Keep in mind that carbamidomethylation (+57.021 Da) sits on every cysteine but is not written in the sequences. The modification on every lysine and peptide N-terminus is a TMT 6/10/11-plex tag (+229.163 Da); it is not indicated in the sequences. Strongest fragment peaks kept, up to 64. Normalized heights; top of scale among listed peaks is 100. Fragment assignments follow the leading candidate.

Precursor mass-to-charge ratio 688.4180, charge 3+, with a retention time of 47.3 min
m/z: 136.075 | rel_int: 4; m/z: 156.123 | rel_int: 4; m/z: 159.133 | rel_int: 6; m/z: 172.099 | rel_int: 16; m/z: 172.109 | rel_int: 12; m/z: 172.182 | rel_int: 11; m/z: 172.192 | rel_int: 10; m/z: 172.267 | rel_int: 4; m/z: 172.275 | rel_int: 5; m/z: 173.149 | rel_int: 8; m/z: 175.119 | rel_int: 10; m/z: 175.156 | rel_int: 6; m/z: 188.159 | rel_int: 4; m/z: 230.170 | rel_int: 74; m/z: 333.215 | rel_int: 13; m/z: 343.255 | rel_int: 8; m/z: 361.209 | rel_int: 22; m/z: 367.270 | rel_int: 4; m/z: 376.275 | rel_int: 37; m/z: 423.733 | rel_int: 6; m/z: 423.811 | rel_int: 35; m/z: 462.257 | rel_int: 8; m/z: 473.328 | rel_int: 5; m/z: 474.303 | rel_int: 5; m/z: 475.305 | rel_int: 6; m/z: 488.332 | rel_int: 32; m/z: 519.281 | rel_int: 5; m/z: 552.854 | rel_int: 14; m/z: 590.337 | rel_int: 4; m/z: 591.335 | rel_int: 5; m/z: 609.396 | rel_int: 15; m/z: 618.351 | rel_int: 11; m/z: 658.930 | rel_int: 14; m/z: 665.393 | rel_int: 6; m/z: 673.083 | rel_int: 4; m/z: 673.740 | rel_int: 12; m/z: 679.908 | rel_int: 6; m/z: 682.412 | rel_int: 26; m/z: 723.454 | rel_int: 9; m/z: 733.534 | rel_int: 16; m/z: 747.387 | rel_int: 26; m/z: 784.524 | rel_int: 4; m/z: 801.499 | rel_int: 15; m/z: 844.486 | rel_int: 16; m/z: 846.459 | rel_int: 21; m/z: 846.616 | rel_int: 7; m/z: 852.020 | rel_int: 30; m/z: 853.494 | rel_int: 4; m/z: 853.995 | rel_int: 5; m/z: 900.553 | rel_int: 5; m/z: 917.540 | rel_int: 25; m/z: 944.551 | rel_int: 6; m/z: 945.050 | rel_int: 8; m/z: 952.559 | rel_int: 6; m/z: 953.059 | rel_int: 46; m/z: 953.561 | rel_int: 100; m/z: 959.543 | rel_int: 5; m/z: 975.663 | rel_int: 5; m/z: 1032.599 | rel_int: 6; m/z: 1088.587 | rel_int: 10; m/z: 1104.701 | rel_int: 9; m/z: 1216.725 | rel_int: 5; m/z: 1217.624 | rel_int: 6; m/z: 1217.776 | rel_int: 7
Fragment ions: 376.275: y1; 733.534: y2; 367.270: y2^2+; 846.616: y3; 423.811: y3^2+; 975.663: y4; 488.332: y4^2+; 1104.701: y5; 552.854: y5^2+; 1217.776: y6; 609.396: y6^2+; 658.930: y7^2+; 723.454: y8^2+; 801.499: y10^2+; 852.020: y11^2+; 361.209: b1; 462.257: b2; 519.281: b3; 618.351: b4; 747.387: b5; 846.459: b6; 959.543: b7; 1088.587: b8; 1217.624: b9; 844.486: b11^2+; 333.215: a1; 682.412: precursor-H2O^3+; 230.170: whole tag
Putative peptide: MTGVEVLEEIKK
P(correct): 99%
Mods: only the fixed ones
Molecular formula: C84[13C]12H166N17[15N]3O26S
Theoretical neutral mass: 2062.2316 Da
Share of listed intensity explained: 56%
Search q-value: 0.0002
Source protein: Response regulator (DQK91_21260, A0A6P1Z9X3)
Protein positions: 58-69
Measured neutral mass: 2062.232 Da
Stretches of unproven order: none

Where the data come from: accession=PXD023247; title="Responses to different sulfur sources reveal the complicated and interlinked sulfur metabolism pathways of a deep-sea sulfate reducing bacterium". The sample comes from Oceanidesulfovibrio marinus. Experimental condition: run type: fraction series; strain: CS1; material: cells. enzyme=trypsin. The peptide ions were fragmented by HCD; the mass spectrometer was Q Exactive Plus.